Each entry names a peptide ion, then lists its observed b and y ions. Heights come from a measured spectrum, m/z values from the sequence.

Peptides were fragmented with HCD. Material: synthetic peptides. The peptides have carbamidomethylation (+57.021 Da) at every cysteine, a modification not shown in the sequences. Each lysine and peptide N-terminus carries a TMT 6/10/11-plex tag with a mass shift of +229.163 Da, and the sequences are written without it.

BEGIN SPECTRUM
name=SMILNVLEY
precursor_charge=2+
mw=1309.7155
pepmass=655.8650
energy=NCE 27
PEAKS
mz: 182.08, int: 7 (y1)
mz: 311.12, int: 6 (y2)
mz: 424.21, int: 4 (y3)
mz: 448.24, int: 2 (b2)
mz: 561.33, int: 17 (b3)
mz: 674.41, int: 17 (b4)
mz: 788.45, int: 94 (b5)
mz: 887.52, int: 100 (b6)
mz: 1000.61, int: 46 (b7)
mz: 1129.65, int: 9 (b8)
END SPECTRUM

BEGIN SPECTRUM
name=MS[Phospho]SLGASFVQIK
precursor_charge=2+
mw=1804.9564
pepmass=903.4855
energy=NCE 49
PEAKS
mz: 361.21, int: 68 (b1)
mz: 376.28, int: 100 (y1)
mz: 489.36, int: 32 (y2)
mz: 617.42, int: 12 (y3)
END SPECTRUM

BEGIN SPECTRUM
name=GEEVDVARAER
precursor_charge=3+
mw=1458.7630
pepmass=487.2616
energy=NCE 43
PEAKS
mz: 175.12, int: 97 (y1)
mz: 266.15, int: 3 (y4 2+)
mz: 287.19, int: 19 (b1)
mz: 301.67, int: 7 (y5 2+)
mz: 304.16, int: 8 (y2)
mz: 351.21, int: 55 (y6 2+)
mz: 375.20, int: 31 (y3)
mz: 408.72, int: 3 (y7 2+)
mz: 416.23, int: 70 (b2)
mz: 458.25, int: 5 (y8 2+)
mz: 522.78, int: 4 (y9 2+)
mz: 531.30, int: 2 (y4)
mz: 543.29, int: 9 (b8 2+)
mz: 545.28, int: 100 (b3)
mz: 602.34, int: 2 (y5)
mz: 643.33, int: 4 (b10 2+)
mz: 644.35, int: 16 (b4)
mz: 701.41, int: 2 (y6)
mz: 759.37, int: 60 (b5)
mz: 816.43, int: 2 (y7)
mz: 858.44, int: 2 (b6)
mz: 929.48, int: 2 (b7)
END SPECTRUM

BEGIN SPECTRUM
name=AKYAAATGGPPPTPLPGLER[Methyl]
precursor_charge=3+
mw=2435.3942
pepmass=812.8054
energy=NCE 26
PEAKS
mz: 189.13, int: 5 (y1)
mz: 446.79, int: 4 (b4 2+)
mz: 482.31, int: 7 (b5 2+)
mz: 517.82, int: 17 (b6 2+)
mz: 545.82, int: 16 (y10 2+)
mz: 568.35, int: 26 (b7 2+)
mz: 585.34, int: 10 (y5)
mz: 594.34, int: 68 (y11 2+)
mz: 596.86, int: 19 (b8 2+)
mz: 622.85, int: 6 (y12 2+)
mz: 625.37, int: 100 (b9 2+)
mz: 651.36, int: 3 (y13 2+)
mz: 673.90, int: 27 (b10 2+)
mz: 722.42, int: 10 (b11 2+)
mz: 795.47, int: 19 (y7)
mz: 821.47, int: 11 (b13 2+)
mz: 896.52, int: 3 (y8)
mz: 926.54, int: 7 (b15 2+)
mz: 993.57, int: 20 (y9)
mz: 1034.64, int: 5 (b6)
mz: 1090.63, int: 33 (y10)
mz: 1135.69, int: 2 (b7)
mz: 1187.68, int: 10 (y11)
mz: 1192.71, int: 6 (b8)
mz: 1244.70, int: 3 (y12)
mz: 1249.73, int: 32 (b9)
mz: 1301.72, int: 5 (y13)
mz: 1346.78, int: 3 (b10)
END SPECTRUM